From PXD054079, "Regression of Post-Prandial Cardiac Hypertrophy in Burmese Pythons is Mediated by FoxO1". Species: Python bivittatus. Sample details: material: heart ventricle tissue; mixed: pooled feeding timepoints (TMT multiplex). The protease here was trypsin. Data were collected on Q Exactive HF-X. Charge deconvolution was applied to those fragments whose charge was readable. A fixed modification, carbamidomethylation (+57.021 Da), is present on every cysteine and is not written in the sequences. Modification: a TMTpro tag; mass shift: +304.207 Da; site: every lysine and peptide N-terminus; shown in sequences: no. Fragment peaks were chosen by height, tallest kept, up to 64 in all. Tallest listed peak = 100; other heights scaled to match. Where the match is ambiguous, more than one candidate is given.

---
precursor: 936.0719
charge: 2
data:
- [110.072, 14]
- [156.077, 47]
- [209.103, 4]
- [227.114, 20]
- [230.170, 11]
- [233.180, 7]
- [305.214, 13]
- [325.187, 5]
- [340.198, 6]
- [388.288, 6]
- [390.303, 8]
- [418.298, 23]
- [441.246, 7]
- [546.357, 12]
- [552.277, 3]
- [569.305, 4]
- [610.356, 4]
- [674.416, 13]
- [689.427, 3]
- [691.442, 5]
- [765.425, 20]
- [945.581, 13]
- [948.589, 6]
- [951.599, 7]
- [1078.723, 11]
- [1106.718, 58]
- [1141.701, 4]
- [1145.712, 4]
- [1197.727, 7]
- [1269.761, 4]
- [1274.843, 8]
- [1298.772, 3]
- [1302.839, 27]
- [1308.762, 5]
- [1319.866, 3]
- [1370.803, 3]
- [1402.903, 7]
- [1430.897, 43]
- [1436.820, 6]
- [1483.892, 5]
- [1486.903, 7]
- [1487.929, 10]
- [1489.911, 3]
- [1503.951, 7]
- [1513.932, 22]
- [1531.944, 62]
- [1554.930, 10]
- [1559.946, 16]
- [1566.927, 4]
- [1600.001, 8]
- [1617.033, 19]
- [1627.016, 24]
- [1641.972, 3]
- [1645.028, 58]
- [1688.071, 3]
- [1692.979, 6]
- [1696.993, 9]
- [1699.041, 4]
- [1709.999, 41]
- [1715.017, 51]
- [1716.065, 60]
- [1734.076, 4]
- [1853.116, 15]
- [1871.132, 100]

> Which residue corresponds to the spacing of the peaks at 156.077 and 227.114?
Between the peaks lies a gap of 71.037, matching alanine (A), for which the residue mass is 71.037.

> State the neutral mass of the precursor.
(m/z − 1.00728) × 2 = 1870.129 Da.

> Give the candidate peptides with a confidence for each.
#1 LQQKPVQTLAH | very strong, 99%

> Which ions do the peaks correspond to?
imm. H (110.072); y1 (156.077); y2-H2O (209.103); y2 (227.114); tag ion (305.214); internal PVQ (325.187); y3 (340.198); a1 (390.303); b1 (418.298); y4 (441.246); b2 (546.357); y5-NH3 (552.277); y5 (569.305); internal PVQTLA (610.356); b3 (674.416); internal QQK (689.427); y7 (765.425); a4 (1078.723); b4 (1106.718); y8 (1197.727); a6 (1274.843); b6 (1302.839); y9-NH3 (1308.762); a7 (1402.903); b7 (1430.897); y10-NH3 (1436.820); a8 (1503.951); b8-H2O (1513.932); b8 (1531.944); a9 (1617.033); b9-H2O (1627.016); b9 (1645.028); a10 (1688.071); b10-NH3 (1699.041); b10 (1716.065); parent (1871.132)

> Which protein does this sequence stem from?
Vitamin D-binding protein (GC, A0A9F5IZV5), residues 206 to 216.

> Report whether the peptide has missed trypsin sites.
The peptide contains none.